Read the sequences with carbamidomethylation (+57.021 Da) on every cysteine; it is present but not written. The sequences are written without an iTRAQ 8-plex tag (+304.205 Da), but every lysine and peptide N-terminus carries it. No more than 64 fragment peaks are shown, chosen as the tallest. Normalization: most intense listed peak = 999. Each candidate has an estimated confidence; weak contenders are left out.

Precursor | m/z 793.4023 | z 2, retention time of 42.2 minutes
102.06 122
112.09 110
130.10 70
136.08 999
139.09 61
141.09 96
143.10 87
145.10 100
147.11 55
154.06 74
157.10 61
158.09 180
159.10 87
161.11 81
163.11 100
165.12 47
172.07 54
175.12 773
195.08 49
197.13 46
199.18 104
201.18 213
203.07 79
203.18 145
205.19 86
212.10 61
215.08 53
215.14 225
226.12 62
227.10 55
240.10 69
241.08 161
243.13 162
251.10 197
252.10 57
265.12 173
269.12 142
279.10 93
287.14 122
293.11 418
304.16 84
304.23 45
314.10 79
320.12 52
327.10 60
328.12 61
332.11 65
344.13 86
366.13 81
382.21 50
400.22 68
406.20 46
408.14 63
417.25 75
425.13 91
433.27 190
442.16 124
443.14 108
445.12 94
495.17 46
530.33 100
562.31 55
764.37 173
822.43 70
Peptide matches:
  QESDYEILER, probability 0.99
Mods: only the fixed ones
Monoisotopic mass: 1584.7938 Da
Matched intensity: 44%
Measured neutral mass: 1584.790 Da
Stretches of unproven order: S3-D4, Y5-E6
Annotation: 136.08 = Y immonium, 175.12 = y1, 433.27 = b1, 158.09 = y1-NH3, 764.37 = b4, 102.06 = E immonium, 287.14 = y2-NH3, 112.09 = R-NH3 immonium, 530.33 = y4, 304.16 = y2, 366.13 = int. SDY, 314.10 = int. ESD-H2O, 417.25 = y3, 822.43 = y6, 400.22 = y3-NH3, 332.11 = int. ESD, 408.14 = int. DYE, 562.31 = b2, 495.17 = int. ESDY, 406.20 = int. YEI

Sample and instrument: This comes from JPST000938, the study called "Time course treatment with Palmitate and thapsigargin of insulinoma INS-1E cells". Species: Rattus rattus. The sample: material: INS-1E insulinoma cells; strain: INS-1E. For digestion, trypsin was used. Spectra from LTQ Orbitrap Velos, fragmentation method HCD.